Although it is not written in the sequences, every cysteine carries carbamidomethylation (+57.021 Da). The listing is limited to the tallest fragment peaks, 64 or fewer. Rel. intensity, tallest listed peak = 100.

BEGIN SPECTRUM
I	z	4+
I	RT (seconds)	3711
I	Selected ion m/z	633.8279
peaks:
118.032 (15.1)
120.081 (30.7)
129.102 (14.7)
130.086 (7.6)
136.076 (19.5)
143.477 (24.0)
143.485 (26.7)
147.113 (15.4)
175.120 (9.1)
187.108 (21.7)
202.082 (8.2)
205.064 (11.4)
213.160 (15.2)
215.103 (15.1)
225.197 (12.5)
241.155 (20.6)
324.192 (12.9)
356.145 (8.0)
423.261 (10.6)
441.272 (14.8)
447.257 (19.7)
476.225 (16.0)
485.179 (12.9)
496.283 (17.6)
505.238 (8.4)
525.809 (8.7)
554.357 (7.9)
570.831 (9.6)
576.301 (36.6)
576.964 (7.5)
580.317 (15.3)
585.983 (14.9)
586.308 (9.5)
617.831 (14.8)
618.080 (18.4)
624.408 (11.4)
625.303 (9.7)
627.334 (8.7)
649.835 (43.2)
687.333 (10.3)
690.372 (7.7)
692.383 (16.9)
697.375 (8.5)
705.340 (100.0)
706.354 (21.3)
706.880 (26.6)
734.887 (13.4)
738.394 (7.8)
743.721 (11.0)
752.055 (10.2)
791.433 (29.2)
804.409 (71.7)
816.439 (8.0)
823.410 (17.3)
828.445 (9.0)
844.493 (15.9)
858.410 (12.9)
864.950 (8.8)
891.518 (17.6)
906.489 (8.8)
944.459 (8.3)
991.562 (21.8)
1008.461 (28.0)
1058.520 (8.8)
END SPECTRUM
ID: not identified

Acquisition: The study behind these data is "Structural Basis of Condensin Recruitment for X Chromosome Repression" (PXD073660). The material is from Caenorhabditis elegans. Sample details: treatment: BS3 cross-linking; dose: 0.5 mM BS3; extract: in-gel trypsin digest of cross-linked bands. Digestion of the proteins employed trypsin. Acquired on Orbitrap Ascend.